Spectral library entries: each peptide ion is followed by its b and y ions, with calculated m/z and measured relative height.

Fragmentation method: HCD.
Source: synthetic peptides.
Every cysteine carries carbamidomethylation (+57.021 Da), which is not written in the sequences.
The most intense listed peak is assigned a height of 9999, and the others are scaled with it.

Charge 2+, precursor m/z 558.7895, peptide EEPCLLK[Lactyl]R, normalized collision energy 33
175.119 [4221] y1, 259.092 [2075] b2, 375.235 [3125] y2, 488.319 [7216] y3, 601.403 [9999] y4

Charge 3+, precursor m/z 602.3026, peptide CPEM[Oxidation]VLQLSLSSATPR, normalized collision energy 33
175.119 [9999] y1, 373.219 [981] y3, 444.257 [1971] y4, 531.289 [3093] y5, 618.321 [9398] y6
731.405 [2715] y7, 818.437 [5053] y8

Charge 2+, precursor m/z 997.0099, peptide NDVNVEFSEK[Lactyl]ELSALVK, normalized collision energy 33
147.113 [1806] y1, 230.077 [9999] b2, 246.181 [1412] y2, 329.146 [9447] b3, 359.265 [1044] y3
430.302 [1520] y4, 443.188 [4753] b4, 517.334 [3288] y5, 542.257 [2798] b5, 630.419 [2044] y6
671.299 [345] b6, 759.461 [1747] y7, 959.577 [1662] y8, 1088.620 [1189] y9, 1175.652 [3935] y10
1322.720 [4060] y11, 1451.763 [5307] y12, 1550.831 [1260] y13, 1664.874 [1689] y14

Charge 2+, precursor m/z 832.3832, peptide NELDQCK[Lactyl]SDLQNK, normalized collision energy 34
147.113 [4091] y1, 244.093 [9999] b2, 261.156 [5390] y2, 357.177 [4567] b3, 389.214 [1478] y3
502.298 [2839] y4, 704.357 [4414] y6, 904.473 [3479] y7

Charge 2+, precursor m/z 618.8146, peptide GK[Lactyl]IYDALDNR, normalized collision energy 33
175.119 [1417] y1, 258.145 [9999] b2, 289.162 [3796] y2, 371.229 [1756] b3, 404.189 [731] y3
417.224 [160] b7++, 490.246 [136] y8++, 517.273 [571] y4, 588.310 [3764] y5, 590.304 [126] y9++
703.337 [3442] y6, 833.440 [318] b7, 866.400 [8803] y7, 979.484 [7411] y8

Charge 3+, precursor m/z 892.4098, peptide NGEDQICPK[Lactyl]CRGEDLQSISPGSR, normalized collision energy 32
172.072 [9999] b2, 175.119 [4890] y1, 252.132 [1308] y5++, 262.151 [517] y2, 301.114 [7402] b3
319.172 [1327] y3, 416.141 [3776] b4, 416.220 [4333] y8++, 416.225 [4333] y4, 503.257 [3969] y5
544.200 [2954] b5, 616.341 [7826] y6, 657.284 [3164] b6, 701.358 [1606] y13++, 703.373 [4765] y7
831.432 [7289] y8, 866.357 [1832] b14++, 929.957 [1642] y16++, 944.516 [4812] y9, 1030.444 [425] b17++
1179.028 [2043] b20++, 1188.057 [1515] y20++, 1207.539 [2374] b21++, 1245.607 [642] y12

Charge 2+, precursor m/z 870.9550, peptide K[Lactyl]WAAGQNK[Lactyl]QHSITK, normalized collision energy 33
147.113 [1271] y1, 248.160 [2165] y2, 361.245 [1220] y3, 387.203 [6454] b2, 448.277 [2278] y4
458.240 [8505] b3, 529.277 [1474] b4, 585.336 [3361] y5, 606.820 [994] y10++, 642.339 [890] y11++
677.857 [2251] y12++, 713.394 [1700] y6, 770.897 [1665] y13++, 913.510 [1666] y7, 1027.553 [2925] y8
1155.612 [748] y9, 1212.633 [7216] y10, 1283.670 [6557] y11, 1293.633 [1205] b10, 1354.707 [9999] y12
1380.666 [732] b11, 1540.787 [1094] y13

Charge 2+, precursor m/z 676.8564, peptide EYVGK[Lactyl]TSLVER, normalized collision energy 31
175.119 [3044] y1, 293.113 [5351] b2, 304.162 [1202] y2, 392.182 [522] b3, 403.230 [1344] y3
449.203 [231] b4, 452.759 [686] y7++, 481.269 [517] y8++, 516.314 [663] y4, 530.803 [740] y9++
603.346 [3064] y5, 704.394 [7924] y6, 837.399 [18] b7, 904.510 [1584] y7, 961.531 [9999] y8
1060.600 [3962] y9, 1223.663 [21] y10

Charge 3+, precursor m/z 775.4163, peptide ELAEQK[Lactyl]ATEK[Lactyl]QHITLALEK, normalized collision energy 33
147.113 [7651] y1, 243.134 [7221] b2, 276.155 [4721] y2, 314.171 [2003] b3, 389.239 [3047] y3
460.277 [3061] y4, 573.361 [1662] y5, 626.867 [3630] y10++, 674.408 [5683] y6, 691.388 [1748] y11++
741.912 [6982] y12++, 777.430 [9999] y13++, 787.492 [1192] y7, 877.488 [4594] y14++, 924.551 [4240] y8
1006.039 [1824] y16++, 1041.557 [1844] y17++, 1052.610 [3015] y9, 1252.726 [1706] y10, 1482.816 [1786] y12
1553.853 [2162] y13